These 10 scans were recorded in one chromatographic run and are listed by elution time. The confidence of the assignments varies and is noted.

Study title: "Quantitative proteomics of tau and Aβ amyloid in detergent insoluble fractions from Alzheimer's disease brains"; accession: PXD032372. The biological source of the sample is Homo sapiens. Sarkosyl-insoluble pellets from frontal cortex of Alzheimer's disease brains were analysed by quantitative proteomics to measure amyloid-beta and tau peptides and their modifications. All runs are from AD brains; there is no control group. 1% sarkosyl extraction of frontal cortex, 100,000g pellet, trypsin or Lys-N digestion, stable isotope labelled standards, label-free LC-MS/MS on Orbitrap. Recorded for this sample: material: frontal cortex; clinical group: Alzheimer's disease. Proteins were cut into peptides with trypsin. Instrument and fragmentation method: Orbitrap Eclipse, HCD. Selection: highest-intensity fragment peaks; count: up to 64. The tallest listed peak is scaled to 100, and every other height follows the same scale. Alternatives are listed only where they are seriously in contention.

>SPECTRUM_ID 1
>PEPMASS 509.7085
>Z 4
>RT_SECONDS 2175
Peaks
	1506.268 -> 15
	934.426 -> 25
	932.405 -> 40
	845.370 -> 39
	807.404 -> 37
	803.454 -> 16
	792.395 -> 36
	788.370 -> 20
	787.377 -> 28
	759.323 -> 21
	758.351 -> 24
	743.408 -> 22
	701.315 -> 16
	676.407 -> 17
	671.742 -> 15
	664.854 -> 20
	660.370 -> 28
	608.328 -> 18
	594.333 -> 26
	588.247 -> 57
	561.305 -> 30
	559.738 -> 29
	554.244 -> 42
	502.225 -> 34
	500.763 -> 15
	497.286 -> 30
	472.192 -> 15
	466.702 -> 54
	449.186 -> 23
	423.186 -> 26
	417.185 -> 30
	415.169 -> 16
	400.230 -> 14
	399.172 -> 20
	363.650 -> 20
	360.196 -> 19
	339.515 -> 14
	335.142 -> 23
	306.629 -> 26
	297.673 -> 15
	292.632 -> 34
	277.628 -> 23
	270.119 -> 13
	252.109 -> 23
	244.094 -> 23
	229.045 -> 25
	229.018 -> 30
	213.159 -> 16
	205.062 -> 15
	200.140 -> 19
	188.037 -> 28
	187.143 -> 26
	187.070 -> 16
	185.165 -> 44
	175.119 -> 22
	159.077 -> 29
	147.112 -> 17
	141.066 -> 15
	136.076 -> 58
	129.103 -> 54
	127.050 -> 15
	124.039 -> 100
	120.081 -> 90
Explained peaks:
y4: 417.185
y5 +H: 554.244
y5^2: 277.628
y6 +F: 701.315
y7 +G: 758.351
y8 +S: 845.370
y8^2: 423.186
y9 +S: 932.405
y9^2: 466.702
y10^2 +A: 502.225
y11^2 +D: 559.738
y12^2 +G: 588.247
b2 +GM(ox): 205.062
b2-64: 141.066
b6-64: 449.186
AGD internal: 244.094
GGH internal: 252.109
GHGY internal: 415.169
immonium F: 120.081
immonium Y: 136.076
Peptide: GM(ox)GGHGYGGAGDASSGFHGGHF
Confidence: strong
Alternatives: nothing close
Theoretical neutral mass: 2034.8027 Da

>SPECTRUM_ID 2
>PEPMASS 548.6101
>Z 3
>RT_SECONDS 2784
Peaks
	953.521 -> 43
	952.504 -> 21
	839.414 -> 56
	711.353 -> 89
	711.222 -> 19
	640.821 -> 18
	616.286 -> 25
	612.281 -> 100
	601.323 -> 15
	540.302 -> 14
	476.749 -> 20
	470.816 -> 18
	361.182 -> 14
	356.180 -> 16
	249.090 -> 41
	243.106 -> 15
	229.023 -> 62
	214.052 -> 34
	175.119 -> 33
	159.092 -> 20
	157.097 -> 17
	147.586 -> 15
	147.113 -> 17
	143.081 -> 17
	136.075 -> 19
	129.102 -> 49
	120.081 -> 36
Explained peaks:
y1 +R: 175.119
y3 +GE: 361.182
y6 +GGH: 612.281
y7 +V: 711.353
y7^2: 356.180
y8 +Q: 839.414
y9 +L: 952.504
y9^2: 476.749
b2 +TM(ox): 249.090
VG-28 internal: 129.102
AA internal: 143.081
VG internal: 157.097
Peptide: TM(ox)TSLAALQVGGHGER
Confidence: strong
Alternatives: nothing close
Theoretical neutral mass: 1642.8097 Da

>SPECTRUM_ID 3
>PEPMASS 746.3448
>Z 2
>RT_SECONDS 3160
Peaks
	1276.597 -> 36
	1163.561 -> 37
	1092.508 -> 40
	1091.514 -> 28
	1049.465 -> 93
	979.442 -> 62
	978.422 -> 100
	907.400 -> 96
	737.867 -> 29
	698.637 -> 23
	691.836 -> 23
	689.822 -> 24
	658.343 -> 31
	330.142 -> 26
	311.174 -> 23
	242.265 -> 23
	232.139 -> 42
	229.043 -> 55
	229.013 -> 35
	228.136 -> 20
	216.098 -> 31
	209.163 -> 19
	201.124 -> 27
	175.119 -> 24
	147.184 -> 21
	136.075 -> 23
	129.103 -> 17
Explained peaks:
y1 +R: 175.119
y2 +G: 232.139
y9: 907.400
y10 +A: 978.422
y11 +A: 1049.465
y14 +GGL: 1276.597
b2 +SQ: 216.098
b4 +GG: 330.142
SL internal: 201.124
GGL internal: 228.136
Peptide: SQGGLAAGGSLDMN(deam)GR
Confidence: strong
Alternatives: nothing close
Theoretical neutral mass: 1490.6784 Da

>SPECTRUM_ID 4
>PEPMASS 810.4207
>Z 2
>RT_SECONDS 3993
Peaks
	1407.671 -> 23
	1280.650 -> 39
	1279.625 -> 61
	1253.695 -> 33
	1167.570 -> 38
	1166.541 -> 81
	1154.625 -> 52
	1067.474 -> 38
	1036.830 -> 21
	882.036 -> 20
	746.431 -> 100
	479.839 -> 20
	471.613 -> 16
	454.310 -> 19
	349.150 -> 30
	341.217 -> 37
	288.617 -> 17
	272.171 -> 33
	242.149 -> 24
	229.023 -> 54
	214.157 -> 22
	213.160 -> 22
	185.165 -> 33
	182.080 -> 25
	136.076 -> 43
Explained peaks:
y1 +Y: 182.080
y9: 1067.474
y10 +V: 1166.541
y11 +I: 1279.625
y12 +Q: 1407.671
b2 +VL: 213.160
b3 +Q: 341.217
b10: 1154.625
b11 +V: 1253.695
y3-18: 349.150
a2: 185.165
LQ-28 internal: 214.157
LQ internal: 242.149
immonium Y: 136.076
Peptide: VLQIVTNRDDVQGY
Confidence: very strong
Alternatives: nothing close
Theoretical neutral mass: 1618.8315 Da

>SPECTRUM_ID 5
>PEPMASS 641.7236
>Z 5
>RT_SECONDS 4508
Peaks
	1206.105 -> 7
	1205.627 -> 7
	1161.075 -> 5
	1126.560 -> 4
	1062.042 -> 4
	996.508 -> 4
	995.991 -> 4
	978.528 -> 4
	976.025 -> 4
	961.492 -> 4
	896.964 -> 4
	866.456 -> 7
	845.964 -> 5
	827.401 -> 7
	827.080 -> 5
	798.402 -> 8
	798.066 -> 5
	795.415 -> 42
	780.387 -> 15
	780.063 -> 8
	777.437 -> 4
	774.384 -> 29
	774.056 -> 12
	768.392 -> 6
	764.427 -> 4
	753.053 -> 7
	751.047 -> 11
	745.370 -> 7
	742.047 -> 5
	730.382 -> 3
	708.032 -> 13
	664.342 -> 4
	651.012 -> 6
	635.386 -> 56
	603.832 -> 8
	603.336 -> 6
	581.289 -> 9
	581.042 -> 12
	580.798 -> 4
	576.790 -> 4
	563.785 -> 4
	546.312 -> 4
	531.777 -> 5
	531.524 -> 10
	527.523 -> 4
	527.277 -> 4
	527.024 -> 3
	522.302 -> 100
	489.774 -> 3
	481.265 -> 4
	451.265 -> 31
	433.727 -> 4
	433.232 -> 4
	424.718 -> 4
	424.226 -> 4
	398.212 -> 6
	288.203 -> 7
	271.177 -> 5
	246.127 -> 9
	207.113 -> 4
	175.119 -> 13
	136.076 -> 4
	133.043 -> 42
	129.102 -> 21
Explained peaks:
y1 +R: 175.119
y2 +I: 288.203
y3 +Y: 451.265
y4 +A: 522.302
y5 +I: 635.386
y6 +C(cam): 795.415
y6^2: 398.212
y7 +A: 866.456
y7^2: 433.727
b8^2: 433.232
b9 +I: 978.528
b9^2: 489.774
b10^2 +L: 546.312
b11^2 +N(deam): 603.832
b14^2 +PHI: 777.437
b15^2 +H: 845.964
b17^2 +LM(ox): 976.025
b17^3: 651.012
b19^2 +GD: 1062.042
b20^2 +E: 1126.560
b21^3 +S: 780.387
y2-17: 271.177
b8-18^2: 424.226
b8-17^2: 424.718
b9-17^2: 481.265
b21-18^2: 1161.075
immonium C(cam): 133.043
immonium Y: 136.076
Peptide: NSKPVHTTILN(deam)PHIHLM(ox)GDESAC(cam)IAYIR
Confidence: moderate
Alternatives: N(deam)SKPVHTTILNPHIHLM(ox)GDESAC(cam)IAYIR - very weak
These differ only in where the modification sits.

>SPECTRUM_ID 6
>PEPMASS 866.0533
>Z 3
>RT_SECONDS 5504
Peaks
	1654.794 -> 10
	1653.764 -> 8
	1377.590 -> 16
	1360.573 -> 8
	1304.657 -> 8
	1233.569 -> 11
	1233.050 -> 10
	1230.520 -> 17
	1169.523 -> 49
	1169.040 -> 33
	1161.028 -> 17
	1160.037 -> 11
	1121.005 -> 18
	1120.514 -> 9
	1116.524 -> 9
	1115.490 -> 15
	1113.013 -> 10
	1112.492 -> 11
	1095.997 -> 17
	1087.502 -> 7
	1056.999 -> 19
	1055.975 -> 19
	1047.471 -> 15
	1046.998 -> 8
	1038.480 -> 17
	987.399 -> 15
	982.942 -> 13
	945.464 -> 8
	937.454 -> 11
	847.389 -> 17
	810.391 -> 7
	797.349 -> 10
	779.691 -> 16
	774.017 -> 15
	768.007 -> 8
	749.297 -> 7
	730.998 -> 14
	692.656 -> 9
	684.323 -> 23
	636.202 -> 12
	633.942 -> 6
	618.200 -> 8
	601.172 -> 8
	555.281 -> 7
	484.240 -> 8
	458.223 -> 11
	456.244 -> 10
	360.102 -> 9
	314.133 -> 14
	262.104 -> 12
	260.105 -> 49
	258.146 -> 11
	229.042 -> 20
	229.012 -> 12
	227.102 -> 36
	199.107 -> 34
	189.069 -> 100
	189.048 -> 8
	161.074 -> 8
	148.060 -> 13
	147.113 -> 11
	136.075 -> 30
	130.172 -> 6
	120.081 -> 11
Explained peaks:
y1 +E: 148.060
y2 +N: 262.104
y6: 636.202
y7 +L: 749.297
y9 +HT: 987.399
y10 +K: 1115.490
y11 +D: 1230.520
y12 +F: 1377.590
y14 +YL: 1653.764
y19^2: 1055.975
y20^2 +E: 1120.514
y21^2 +P: 1169.040
y21^3: 779.691
y23^2 +GA: 1233.050
b2 +MG: 189.069
b3 +A: 260.105
y3-17: 360.102
y6-18: 618.200
y12-17: 1360.573
y19-17^2: 1047.471
y21-18^2: 1160.037
a2: 161.074
PE-28 internal: 199.107
PE internal: 227.102
SGL internal: 258.146
PES internal: 314.133
PESGL internal: 484.240
immonium F: 120.081
immonium Y: 136.075
Peptide: MGAPESGLAEYLFDKHTLGDSDNE
Confidence: very strong
Alternatives: nothing close
Theoretical neutral mass: 2595.1435 Da

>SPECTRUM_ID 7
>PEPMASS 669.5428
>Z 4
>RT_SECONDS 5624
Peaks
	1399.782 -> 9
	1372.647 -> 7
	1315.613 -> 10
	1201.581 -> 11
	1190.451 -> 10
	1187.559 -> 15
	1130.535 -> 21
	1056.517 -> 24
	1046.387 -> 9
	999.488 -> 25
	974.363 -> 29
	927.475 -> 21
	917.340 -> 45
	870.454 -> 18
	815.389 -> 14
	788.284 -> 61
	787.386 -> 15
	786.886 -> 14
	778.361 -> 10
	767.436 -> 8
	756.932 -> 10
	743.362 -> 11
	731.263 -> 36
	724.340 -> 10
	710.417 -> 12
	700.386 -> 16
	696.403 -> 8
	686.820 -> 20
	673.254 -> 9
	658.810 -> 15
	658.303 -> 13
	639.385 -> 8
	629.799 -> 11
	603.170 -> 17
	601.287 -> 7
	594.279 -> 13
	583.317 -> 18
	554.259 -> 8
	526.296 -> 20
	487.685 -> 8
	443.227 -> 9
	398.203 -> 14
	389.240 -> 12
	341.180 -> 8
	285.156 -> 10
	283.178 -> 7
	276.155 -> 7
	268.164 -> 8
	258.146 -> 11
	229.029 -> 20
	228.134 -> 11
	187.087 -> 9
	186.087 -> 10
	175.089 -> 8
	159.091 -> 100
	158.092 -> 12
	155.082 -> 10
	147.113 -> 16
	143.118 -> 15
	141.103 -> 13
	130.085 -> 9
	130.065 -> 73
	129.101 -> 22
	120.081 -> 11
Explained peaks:
y1 +K: 147.113
y2 +E: 276.155
y3 +L: 389.240
y4 +H: 526.296
y5 +L: 639.385
y6 +A: 710.417
y7 +C(cam): 870.454
y8 +E: 999.488
y9 +M: 1130.535
y10 +A: 1201.581
y10^2: 601.287
y11 +N: 1315.613
y11^2: 658.303
y13^2 +GL: 743.362
y14^2 +S: 786.886
b2 +(cam)-KP: 283.178
b3 +D: 398.203
b5 +C(cam)D: 673.254
b6 +D: 788.284
b7 +W: 974.363
b7^2: 487.685
b9 +ES: 1190.451
y1-18: 129.101
y1-17: 130.085
y2-18: 258.146
y14-17^2: 778.361
NA-28 internal: 158.092
NA internal: 186.087
LN internal: 228.134
GLN internal: 285.156
PDC(cam)DD internal: 603.170
immonium W: 159.091
y11^2 13C: 658.810
y14^2 13C: 787.386
Peptide: (cam)-KPDC(cam)DDWESGLNAMEC(cam)ALHLEK
Confidence: very weak
Alternatives: KPDC(cam)DDWESGLNAMEC(cam)ALH(cam)LEK - very weak; K(cam)PDC(cam)DDWESGLNAMEC(cam)ALHLEK - very weak; KPD(cam)C(cam)DDWESGLNAMEC(cam)ALHLEK - very weak
These differ only in where the modification sits.

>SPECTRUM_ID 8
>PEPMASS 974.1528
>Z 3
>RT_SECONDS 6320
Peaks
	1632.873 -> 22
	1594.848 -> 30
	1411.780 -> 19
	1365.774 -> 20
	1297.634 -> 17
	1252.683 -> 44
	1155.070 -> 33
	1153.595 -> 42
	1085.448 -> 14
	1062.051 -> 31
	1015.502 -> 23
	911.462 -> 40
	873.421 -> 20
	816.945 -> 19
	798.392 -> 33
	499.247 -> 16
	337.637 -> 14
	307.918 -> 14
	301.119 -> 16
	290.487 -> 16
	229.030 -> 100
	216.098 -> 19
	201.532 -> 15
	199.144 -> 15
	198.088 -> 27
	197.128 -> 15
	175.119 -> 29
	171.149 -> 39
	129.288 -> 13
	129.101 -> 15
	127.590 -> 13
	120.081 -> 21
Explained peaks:
y8: 911.462
y10 +EI: 1153.595
y11 +V: 1252.683
y12 +I: 1365.774
y14 +TQ: 1594.848
y19^2: 1062.051
y21^2 +GE: 1155.070
y24^2 +GDI: 1297.634
b2 +VV: 199.144
b5 +QGD: 499.247
b8 +IGE: 798.392
a2: 171.149
Peptide: VVQGDIGEANEDVTQIVEILHSGPSKW
Confidence: strong
Alternatives: nothing close
Theoretical neutral mass: 2919.4614 Da

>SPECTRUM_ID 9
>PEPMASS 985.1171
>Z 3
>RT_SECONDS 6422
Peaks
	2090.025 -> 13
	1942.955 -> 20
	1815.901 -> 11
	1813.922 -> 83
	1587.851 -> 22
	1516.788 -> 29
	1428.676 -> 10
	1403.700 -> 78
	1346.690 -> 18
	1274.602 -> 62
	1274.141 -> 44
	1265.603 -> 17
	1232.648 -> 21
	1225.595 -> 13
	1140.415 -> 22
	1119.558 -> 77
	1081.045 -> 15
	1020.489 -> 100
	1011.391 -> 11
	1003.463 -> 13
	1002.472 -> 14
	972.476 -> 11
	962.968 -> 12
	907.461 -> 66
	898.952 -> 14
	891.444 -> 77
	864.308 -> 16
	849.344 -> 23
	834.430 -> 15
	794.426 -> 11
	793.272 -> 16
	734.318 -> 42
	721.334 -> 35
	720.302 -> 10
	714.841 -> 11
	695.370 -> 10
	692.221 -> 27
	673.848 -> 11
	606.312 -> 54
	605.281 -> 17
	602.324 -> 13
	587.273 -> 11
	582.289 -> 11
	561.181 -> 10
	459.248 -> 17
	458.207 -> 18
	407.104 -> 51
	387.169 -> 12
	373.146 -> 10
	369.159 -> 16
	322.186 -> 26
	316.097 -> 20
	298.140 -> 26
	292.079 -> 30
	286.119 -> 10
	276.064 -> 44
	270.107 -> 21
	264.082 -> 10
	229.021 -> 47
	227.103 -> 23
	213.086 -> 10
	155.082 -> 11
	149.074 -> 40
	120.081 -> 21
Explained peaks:
y2 +RF: 322.186
y3 +H: 459.248
y4 +F: 606.312
y5 +D: 721.334
y6 +L: 834.430
y7 +G: 891.444
y8 +E: 1020.489
y9 +V: 1119.558
y10 +L: 1232.648
y11 +N: 1346.690
y11^2: 673.848
y12 +G: 1403.700
y13 +L: 1516.788
y14 +A: 1587.851
y14^2: 794.426
y16 +PE: 1813.922
y16^2: 907.461
y17 +E: 1942.955
y18 +F: 2090.025
y19^2 +A: 1081.045
y22^2 +GMT: 1225.595
y23^2 +P: 1274.141
b2 +MC(cam): 292.079
b3 +D: 407.104
b5 +PG: 561.181
b6 +M: 692.221
b7 +T: 793.272
b8 +A: 864.308
b9 +F: 1011.391
b10 +E: 1140.415
y8-18: 1002.472
y8-17: 1003.463
y16-17^2: 898.952
y17-18^2: 962.968
y23-17^2: 1265.603
a2: 264.082
PG internal: 155.082
DP internal: 213.086
EP internal: 227.103
DPG internal: 270.107
C(cam)D internal: 276.064
PEA internal: 298.140
PGMT internal: 387.169
PGMTA internal: 458.207
PEALGN internal: 582.289
immonium F: 120.081
Peptide: MC(cam)DPGMTAFEPEALGNLVEGLDFHRF
Confidence: very strong
Alternatives: nothing close
Theoretical neutral mass: 2952.3245 Da

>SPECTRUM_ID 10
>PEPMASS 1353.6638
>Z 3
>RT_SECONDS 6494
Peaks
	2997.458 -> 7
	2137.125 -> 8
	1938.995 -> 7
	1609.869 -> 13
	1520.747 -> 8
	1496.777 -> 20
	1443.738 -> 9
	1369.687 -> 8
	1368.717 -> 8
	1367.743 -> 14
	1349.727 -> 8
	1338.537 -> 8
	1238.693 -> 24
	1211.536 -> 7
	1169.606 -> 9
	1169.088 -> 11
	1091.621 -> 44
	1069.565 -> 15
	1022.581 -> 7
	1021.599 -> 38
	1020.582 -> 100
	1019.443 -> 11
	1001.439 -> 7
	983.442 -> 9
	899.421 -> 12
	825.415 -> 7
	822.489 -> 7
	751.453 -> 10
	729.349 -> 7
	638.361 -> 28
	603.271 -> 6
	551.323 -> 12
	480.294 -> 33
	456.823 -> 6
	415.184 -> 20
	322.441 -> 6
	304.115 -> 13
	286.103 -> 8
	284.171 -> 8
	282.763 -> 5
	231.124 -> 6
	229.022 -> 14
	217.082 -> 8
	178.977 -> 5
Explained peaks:
y2 +HK: 284.171
y4 +PV: 480.294
y5 +A: 551.323
y6 +S: 638.361
y7 +I: 751.453
y8 +A: 822.489
y10 +PT: 1020.582
y11 +A: 1091.621
y12 +F: 1238.693
y13 +E: 1367.743
y14 +E: 1496.777
y15 +L: 1609.869
y18 +TDL: 1938.995
y20 +PT: 2137.125
y22^2 +SN: 1169.606
b2 +TD: 217.082
b3 +S: 304.115
b10: 1019.443
y13-18: 1349.727
b3-18: 286.103
b10-18: 1001.439
PTTD internal: 415.184
Peptide: TDSLTGEDSLLDC(cam)SLLSNPTTDLLEEFAPTAISAPVHK via the M+1 peak
Confidence: strong
Alternatives: nothing close
Theoretical neutral mass: 4056.9725 Da